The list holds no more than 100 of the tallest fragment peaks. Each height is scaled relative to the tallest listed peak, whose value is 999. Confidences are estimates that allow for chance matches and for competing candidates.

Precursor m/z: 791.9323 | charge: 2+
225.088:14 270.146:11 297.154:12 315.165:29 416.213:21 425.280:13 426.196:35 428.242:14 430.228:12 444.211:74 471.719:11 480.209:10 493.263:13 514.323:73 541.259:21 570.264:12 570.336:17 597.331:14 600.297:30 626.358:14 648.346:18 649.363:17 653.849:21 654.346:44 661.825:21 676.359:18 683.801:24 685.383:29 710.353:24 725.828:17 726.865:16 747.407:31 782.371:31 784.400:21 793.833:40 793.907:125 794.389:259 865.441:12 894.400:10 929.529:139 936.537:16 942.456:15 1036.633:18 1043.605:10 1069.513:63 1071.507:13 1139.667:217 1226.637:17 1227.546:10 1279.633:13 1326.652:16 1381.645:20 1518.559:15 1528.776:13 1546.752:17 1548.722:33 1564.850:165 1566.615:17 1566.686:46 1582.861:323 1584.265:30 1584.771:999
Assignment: VNTEPLPAIEK[+86.0368]TGK
Certainty: 0.30
Next best: VNTEPLPAIEKTGK[+86.0368] - 0.05
Precursor neutral mass: 1581.850 Da
Ions assigned for the first candidate: 297.15 -> b3-18, 315.17 -> b3, 416.21 -> a4, 426.20 -> b4-18, 444.21 -> b4, 541.26 -> b5, 570.34 -> y10^2, 648.35 -> y5, 654.35 -> b6, 685.38 -> y12^2, 929.53 -> y8, 1139.67 -> y10, 1582.86 -> parent

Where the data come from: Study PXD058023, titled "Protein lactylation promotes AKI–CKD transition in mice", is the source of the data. The biological material was derived from Mus musculus. Sample details: material: kidney. The digesting enzyme was trypsin. Instrument for these spectra: timsTOF Pro. The peak lists were processed by MaxQuant, which moves fragments of known charge to their 1+ m/z.